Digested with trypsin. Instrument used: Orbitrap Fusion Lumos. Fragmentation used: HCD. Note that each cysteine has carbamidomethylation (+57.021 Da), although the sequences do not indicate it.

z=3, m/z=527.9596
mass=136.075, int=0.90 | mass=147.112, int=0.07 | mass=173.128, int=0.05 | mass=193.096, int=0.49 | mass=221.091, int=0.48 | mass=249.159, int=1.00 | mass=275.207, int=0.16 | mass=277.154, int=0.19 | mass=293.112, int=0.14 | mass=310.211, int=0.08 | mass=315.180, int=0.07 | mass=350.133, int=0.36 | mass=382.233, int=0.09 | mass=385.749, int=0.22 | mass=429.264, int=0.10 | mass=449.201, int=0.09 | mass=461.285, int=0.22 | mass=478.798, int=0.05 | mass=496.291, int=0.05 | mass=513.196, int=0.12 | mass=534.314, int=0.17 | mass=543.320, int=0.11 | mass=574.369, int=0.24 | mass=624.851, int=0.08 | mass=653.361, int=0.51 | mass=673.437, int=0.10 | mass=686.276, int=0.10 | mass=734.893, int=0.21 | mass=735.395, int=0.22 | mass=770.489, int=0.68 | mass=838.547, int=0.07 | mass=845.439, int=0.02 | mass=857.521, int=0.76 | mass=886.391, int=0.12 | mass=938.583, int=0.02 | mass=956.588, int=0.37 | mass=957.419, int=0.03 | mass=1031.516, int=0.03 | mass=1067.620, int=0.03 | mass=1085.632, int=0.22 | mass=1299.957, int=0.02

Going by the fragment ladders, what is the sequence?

The neutral mass is 1580.857 Da for the 3+ precursor at m/z 527.9596.

y ions read from the C-terminal end; the starting point is water plus a proton (19.018):
y1 147.112: +128.094 = K
y2 275.207: +128.095 = K
y3 461.285: +186.078 = W
y4 574.369: +113.084 = L/I
y5 673.437: +99.068 = V
y6 770.489: +97.052 = P
y7 857.521: +87.032 = S
y8 956.588: +99.067 = V
y9 1085.632: +129.044 = E
Gap between the last y ion and the whole peptide (MH+): 496.23 = a stretch that the mass alone does not identify

Together the steps give [496.23 Da]EVSPVLWKK, with each open stretch written as its mass. I and L are not distinguished.

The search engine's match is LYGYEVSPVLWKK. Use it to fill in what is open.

LYGY weighs 496.232, for the gap of 496.23.
Calculated mass 1580.860 Da; observed 1580.857 Da.

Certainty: high, 99%
Ion assignments:
mz,ion
136.08,imm Y
147.11,y1
193.10,internal YG-CO
221.09,internal YG
249.16,a2
275.21,y2
277.15,b2
293.11,internal YE
310.21,internal PVL
315.18,internal WK
350.13,internal GYE
385.75,y6++
429.26,y7++
449.20,internal GYEV
461.29,y3
478.80,y8++
496.29,internal PVLW
513.20,internal YGYE
534.31,y9-H2O++
543.32,y9++
574.37,y4
624.85,y10++
653.36,y11++
673.44,y5
734.89,y12++
735.40,y12++ isotope
770.49,y6
857.52,y7
938.58,y8-H2O
956.59,y8
1067.62,y9-H2O
1085.63,y9